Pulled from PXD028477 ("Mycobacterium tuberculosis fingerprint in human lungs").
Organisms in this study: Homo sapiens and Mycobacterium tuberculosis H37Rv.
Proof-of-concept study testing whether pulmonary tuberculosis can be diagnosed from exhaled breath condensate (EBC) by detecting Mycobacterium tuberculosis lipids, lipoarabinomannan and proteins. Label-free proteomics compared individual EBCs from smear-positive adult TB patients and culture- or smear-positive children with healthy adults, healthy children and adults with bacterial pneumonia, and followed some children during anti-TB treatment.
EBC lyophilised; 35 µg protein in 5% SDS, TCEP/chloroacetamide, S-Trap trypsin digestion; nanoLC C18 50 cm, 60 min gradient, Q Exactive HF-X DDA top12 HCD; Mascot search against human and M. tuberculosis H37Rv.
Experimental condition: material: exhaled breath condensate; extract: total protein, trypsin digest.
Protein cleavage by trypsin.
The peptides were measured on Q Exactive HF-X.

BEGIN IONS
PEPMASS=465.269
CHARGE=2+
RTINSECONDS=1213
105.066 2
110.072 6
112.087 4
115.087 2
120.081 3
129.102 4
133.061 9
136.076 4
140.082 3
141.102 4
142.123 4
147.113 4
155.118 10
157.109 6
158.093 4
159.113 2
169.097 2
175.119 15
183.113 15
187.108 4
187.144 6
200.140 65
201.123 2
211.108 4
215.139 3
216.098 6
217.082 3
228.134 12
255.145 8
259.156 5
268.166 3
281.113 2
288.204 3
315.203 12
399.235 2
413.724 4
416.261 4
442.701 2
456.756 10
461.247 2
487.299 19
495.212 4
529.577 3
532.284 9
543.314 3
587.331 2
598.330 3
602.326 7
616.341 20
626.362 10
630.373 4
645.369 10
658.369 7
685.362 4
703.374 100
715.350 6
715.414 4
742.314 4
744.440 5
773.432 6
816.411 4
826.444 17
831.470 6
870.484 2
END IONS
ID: RFPSVAPR
Certainty: 90%
Lower-ranked matches: none close
Formula: C42H68N14O10
Matched intensity: 15%
Source protein: L-gulono-1,4-lactone dehydrogenase (Rv1771, P9WIT3)
Organism: Mycobacterium tuberculosis
Measured neutral mass: 928.523 Da
Order not fixed by the main ion series: P3-V5
Assigned peaks: 175.119 = y1, 456.756 = p-NH3(2+), 626.362 = y6, 255.145 = y2-NH3, 658.369 = b6, 773.432 = y7, 157.109 = y1-H2O, 112.087 = imm(R-NH3), 158.093 = y1-NH3, 630.373 = a6, 120.081 = imm(F), 587.331 = b5